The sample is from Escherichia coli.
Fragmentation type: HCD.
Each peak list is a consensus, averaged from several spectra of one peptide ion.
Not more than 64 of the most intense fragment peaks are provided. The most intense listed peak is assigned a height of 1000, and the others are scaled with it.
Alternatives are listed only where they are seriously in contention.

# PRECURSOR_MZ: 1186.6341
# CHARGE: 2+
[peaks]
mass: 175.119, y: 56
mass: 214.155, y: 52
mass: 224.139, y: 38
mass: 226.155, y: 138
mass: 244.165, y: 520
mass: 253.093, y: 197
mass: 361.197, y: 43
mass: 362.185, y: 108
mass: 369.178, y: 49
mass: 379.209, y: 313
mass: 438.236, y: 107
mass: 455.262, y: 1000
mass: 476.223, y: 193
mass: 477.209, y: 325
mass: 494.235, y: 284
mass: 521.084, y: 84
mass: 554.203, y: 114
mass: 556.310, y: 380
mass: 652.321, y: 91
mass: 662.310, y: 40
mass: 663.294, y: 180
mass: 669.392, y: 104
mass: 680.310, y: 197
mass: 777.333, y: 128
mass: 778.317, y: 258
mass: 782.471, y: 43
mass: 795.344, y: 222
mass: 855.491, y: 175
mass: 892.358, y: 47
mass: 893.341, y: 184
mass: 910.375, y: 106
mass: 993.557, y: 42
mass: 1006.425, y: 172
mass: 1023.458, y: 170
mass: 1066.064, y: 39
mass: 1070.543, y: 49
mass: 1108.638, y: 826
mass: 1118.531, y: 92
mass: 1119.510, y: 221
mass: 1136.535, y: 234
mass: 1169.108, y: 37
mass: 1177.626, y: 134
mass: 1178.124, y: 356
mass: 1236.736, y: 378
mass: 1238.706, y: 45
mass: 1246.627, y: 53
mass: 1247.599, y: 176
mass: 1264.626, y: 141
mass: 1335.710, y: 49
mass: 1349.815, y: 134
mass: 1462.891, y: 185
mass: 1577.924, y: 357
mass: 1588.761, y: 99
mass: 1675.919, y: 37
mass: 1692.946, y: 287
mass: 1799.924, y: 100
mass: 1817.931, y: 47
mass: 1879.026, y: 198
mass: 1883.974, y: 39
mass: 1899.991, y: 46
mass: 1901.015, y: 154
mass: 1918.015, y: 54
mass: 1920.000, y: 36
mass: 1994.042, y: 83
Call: QIHDWN[+0.9840]DLIKPGVSVITPNPK
Estimated confidence: 0.99
Modifications: deamidation on N6
Chemical formula: C108H170N28O32
Theoretical neutral mass: 2371.2536 Da
Explained intensity: 93%
Protein: Sulfate-binding protein (sbp, P0AG78)
Residues: 127-147
Species: Escherichia coli
Stretches of unproven order: Q1-I2, P11-V13, S14-V15, P18-N19, P20-K21
Assignments:
214.16	a2
224.14	b2-H2O
226.16	y2-H2O
244.17	y2
253.09	int HD
361.20	b3-H2O
362.19	b3-NH3
379.21	b3
438.24	y4-NH3
455.26	y4
476.22	b4-H2O
477.21	b4-NH3
494.24	b4
554.20	int HDWN[+0.9840]
556.31	y5
652.32	a5
662.31	b5-H2O
663.29	b5-NH3
669.39	y6
680.31	b5
777.33	b6-H2O
778.32	b6-NH3
795.34	b6
855.49	y8
892.36	b7-H2O
893.34	b7-NH3
910.38	b7
993.56	y10-H2O
1006.43	b8-NH3
1023.46	b8
1066.06	y19^2
1108.64	y11
1118.53	b9-H2O
1119.51	b9-NH3
1136.54	b9
1177.63	parent-H2O^2
1178.12	parent-NH3^2
1236.74	y12
1246.63	b10-H2O
1247.60	b10-NH3
1264.63	b10
1349.82	y13
1462.89	y14
1577.92	y15
1675.92	y16-NH3
1692.95	y16
1799.92	b16-NH3
1879.03	y17
1899.99	b17-H2O
1918.02	b17
1994.04	y18